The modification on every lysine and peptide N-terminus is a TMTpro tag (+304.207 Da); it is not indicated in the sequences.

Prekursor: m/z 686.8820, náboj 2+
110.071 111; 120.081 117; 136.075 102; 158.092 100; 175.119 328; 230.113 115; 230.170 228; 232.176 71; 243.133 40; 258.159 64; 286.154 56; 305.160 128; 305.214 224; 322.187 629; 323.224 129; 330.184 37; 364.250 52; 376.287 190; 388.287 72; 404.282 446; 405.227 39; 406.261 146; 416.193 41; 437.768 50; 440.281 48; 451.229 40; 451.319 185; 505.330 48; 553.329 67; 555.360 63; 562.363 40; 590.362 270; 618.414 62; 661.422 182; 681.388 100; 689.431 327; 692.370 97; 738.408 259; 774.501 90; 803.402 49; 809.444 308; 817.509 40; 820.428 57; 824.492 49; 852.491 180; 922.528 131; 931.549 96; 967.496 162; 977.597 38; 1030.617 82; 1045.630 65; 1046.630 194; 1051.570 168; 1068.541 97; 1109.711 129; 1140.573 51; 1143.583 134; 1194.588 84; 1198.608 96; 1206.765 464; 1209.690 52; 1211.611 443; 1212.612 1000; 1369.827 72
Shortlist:
  TFQGALEFR	99%
Modified residues: only the fixed ones
Monoisotopic mass: 1371.7471 Da
Precursor error: +1.7 ppm
Bond coverage: 8 of 8
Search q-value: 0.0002
From protein: ATP-binding cassette sub-family B member 10, mitochondrial (Abcb10, Q9JI39)
Residues: 452-460
Taxon: Mus musculus
Observed mass: 1371.749 Da
Identified fragments: 120.081 immonium F | 158.092 y1-NH3 | 175.119 y1 | 305.160 y2-NH3 | 305.214 cleaved tag | 322.187 y2 | 406.261 b1 | 451.229 y3 | 553.329 b2 | 681.388 b3 | 692.370 y6 | 738.408 b4 | 803.402 y7-NH3 | 809.444 b5 | 820.428 y7 | 922.528 b6 | 967.496 y8 | 1051.570 b7

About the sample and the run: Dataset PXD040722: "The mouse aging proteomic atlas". The sample was taken from Mus musculus. The sample: strain: C57BL/6J; genotype: wild type; mixed in run: ages 6, 15, 24 and 30 months. The proteins underwent trypsin digestion. Instrument of acquisition: Orbitrap Fusion Lumos.